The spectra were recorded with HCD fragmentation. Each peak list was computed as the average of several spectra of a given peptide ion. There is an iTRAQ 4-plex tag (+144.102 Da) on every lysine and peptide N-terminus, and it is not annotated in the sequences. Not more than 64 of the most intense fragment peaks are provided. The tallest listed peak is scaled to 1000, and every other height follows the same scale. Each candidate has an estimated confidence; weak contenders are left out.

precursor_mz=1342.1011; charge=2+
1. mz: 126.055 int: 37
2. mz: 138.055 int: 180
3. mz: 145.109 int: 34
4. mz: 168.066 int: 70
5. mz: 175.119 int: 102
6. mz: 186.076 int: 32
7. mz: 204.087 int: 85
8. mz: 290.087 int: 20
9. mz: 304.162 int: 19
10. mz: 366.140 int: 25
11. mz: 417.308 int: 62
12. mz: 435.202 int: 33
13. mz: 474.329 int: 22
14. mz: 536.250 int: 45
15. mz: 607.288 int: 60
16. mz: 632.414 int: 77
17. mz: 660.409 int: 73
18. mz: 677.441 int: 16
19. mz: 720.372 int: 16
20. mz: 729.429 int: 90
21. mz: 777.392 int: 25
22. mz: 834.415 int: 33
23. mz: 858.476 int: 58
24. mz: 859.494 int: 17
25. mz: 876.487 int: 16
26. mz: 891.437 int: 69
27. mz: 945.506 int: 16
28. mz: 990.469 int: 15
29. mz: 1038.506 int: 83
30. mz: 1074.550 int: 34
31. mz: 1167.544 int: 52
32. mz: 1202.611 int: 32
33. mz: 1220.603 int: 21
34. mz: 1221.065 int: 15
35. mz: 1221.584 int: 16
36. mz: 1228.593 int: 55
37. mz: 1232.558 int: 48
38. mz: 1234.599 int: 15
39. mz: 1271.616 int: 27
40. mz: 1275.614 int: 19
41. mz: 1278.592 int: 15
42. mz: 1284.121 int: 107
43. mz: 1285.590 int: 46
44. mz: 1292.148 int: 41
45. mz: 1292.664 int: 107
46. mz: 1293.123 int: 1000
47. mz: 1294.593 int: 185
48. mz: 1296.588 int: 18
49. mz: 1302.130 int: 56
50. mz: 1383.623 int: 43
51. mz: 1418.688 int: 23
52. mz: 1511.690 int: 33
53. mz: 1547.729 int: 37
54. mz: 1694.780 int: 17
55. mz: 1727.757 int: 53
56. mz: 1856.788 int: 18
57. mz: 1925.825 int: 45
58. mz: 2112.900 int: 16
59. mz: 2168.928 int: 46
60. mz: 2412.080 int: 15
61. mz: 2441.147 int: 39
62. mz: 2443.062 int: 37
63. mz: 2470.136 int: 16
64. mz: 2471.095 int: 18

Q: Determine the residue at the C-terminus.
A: Arginine, R.

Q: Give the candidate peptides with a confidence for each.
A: KGWS(ph)ESEQSEEFGGGIATMER
Posterior probability: 0.95

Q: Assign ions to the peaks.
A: 145.11 -> cleaved tag, 175.12 -> y1, 304.16 -> y2, 417.31 -> b1, 435.20 -> y3, 474.33 -> b2, 536.25 -> y4, 607.29 -> y5, 632.41 -> a3, 660.41 -> b3, 720.37 -> y6, 729.43 -> b4-H3PO4, 777.39 -> y7, 834.42 -> y8, 858.48 -> b5-H3PO4, 859.49 -> b5-H3PO4 M+1, 891.44 -> y9, 945.51 -> b6-H3PO4, 1038.51 -> y10, 1074.55 -> b7-H3PO4, 1167.54 -> y11, 1202.61 -> b8-H3PO4, 1278.59 -> y12-H2O, 1293.12 -> prec-H3PO4++, 1296.59 -> y12, 1383.62 -> y13, 1418.69 -> b10-H3PO4, 1511.69 -> y14, 1547.73 -> b11-H3PO4, 1694.78 -> b12-H3PO4, 1727.76 -> y16, 1856.79 -> y17, 1925.83 -> y18-H3PO4, 2168.93 -> y20-H3PO4

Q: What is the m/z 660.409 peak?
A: m/z 660.409 is labelled b3, which refers to the first 3 residues (KGW), charge 1+.